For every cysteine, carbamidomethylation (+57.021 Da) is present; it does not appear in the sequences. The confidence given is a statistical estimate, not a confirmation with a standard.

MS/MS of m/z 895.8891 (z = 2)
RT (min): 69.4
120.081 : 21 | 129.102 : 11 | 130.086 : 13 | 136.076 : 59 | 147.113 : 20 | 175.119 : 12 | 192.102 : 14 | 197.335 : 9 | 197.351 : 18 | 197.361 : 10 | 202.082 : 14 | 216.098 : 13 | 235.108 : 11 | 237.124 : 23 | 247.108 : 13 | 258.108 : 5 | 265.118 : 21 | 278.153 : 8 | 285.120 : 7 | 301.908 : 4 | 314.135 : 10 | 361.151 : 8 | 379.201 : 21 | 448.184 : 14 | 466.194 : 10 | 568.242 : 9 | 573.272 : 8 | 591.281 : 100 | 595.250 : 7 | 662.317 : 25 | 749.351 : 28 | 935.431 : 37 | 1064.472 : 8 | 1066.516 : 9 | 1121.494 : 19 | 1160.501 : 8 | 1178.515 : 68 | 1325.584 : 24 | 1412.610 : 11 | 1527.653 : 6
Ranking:
- YTNSFGGEWSAPDTMK (confidence 0.99)
PTMs: none | Molecular formula: C79H111N19O27S | Theoretical neutral mass: 1789.7618 Da | Intensity explained: 86% | Protein: Tripartite motif-containing protein 29 (TRIM29, Q14134) | Position in protein: 454-469 | Taxon: Homo sapiens | Measured neutral mass: 1789.764 Da | Order taken from the database: Y1-T2, P12-D13
Fragment matches: y5 (591.281); y11 (1178.515); Y immonium (136.076); y8 (935.431); y7 (749.351); y6 (662.317); y12 (1325.584); a2 (237.124); F immonium (120.081); b2 (265.118); y3 (379.201); y1 (147.113); y10 (1121.494); int(NS) (202.082); b4-H2O (448.184); y1-NH3 (130.086); b2-H2O (247.108); int(TN) (216.098); y13 (1412.610); y1-H2O (129.102); int(SF) (235.108); int(PDT) (314.135); b4 (466.194); y9 (1064.472); y11-H2O (1160.501); y5-H2O (573.272); b3-H2O (361.151); y2 (278.153); b5-H2O (595.250)

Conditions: Sampled organism(s): Homo sapiens. Sample details: material: saliva; clinical group: healthy; fraction: 3. Peptides were fragmented with HCD.